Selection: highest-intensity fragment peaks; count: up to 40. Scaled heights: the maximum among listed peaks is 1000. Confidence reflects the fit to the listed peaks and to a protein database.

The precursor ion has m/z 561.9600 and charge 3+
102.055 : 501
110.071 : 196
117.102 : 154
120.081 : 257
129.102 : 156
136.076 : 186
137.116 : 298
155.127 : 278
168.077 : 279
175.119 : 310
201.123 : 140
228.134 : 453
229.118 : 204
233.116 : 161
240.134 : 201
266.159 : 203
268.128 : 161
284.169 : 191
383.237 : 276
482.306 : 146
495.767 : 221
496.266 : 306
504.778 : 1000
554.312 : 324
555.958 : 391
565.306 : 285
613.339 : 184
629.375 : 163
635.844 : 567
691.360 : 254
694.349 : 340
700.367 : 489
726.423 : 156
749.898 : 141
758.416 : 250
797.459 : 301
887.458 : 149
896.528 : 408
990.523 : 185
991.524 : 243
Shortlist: {"QGVEYVPAC[+57.0215]LVHRR": "fairly confident, 90%"}
Modified residues: carbamidomethylation on C9
Chemical formula: C73H118N24O20S
Calculated mass: 1682.8675 Da
Precursor error: -5.5 ppm
Share of listed intensity explained: 51%
Backbone bonds with an ion: 6 of 13
Protein: Surfeit locus protein 2 (SURF2, Q15527)
Protein positions: 119-132
Neutral mass: 1682.858 Da
Order taken from the database: Q1-G2, P7-R13
Assigned peaks: 175.12 -> y1, 504.78 -> y8^2, 554.31 -> y9^2, 635.84 -> y10^2, 700.37 -> y11^2, 749.90 -> y12^2, 991.52 -> y8-17, 496.27 -> y8-17^2, 691.36 -> y11-18^2, 168.08 -> b2-18, 268.13 -> b3-17, 555.96 -> prec-18^3, 201.12 -> int. VE-28, 229.12 -> int. VE, 102.06 -> imm E, 110.07 -> imm H, 136.08 -> imm Y

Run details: Source organism: Homo sapiens. Conditions of this sample: strain: HEK293; material: cells; extract: total proteome; method: SILAC labelling; fraction: 05. Enzymatic digestion was performed using trypsin. The fragmentation method was HCD.